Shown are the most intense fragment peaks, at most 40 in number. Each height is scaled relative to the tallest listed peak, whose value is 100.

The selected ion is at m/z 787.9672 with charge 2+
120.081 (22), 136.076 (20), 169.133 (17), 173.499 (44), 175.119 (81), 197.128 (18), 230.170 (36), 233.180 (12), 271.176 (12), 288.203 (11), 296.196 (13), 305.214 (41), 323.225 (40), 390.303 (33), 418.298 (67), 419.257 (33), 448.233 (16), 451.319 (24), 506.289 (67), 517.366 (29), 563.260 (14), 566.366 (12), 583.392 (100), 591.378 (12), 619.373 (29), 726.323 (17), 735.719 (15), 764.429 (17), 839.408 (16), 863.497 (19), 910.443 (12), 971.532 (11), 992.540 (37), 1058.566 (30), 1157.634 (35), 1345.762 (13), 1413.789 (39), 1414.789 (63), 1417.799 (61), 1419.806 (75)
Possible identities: {"[TMTpro]-LVSC[Carbamidomethyl]VEPVVLR": "99%"}
Molecular formula: C64[13C]7H124N16[15N]2O19S | Calculated mass: 1573.9186 Da | Share of listed intensity explained: 43% | Bonds covered: 8 of 10 | Residues the ladder does not order: P7-V9
Fragment annotation: 583.392 -> y_5 | 175.119 -> y_1 | 418.298 -> b_1 | 305.214 -> intact tag | 992.540 -> b_6 | 1157.634 -> y_10 | 390.303 -> a_1 | 1058.566 -> y_9 | 517.366 -> b_2 | 863.497 -> b_5 | 764.429 -> b_4 | 296.196 -> internal PVV | 271.176 -> y_2-NH3 | 566.366 -> y_5-NH3 | 971.532 -> y_8 | 288.203 -> y_2

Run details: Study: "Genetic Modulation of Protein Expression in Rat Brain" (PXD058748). The biological material was derived from Rattus norvegicus. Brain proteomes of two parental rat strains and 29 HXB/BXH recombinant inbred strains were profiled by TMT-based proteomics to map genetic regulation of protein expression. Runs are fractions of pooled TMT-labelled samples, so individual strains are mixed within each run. Sample details: material: whole brain. Protease for the digest: trypsin. The instrument was Orbitrap Fusion, and the fragmentation method was HCD.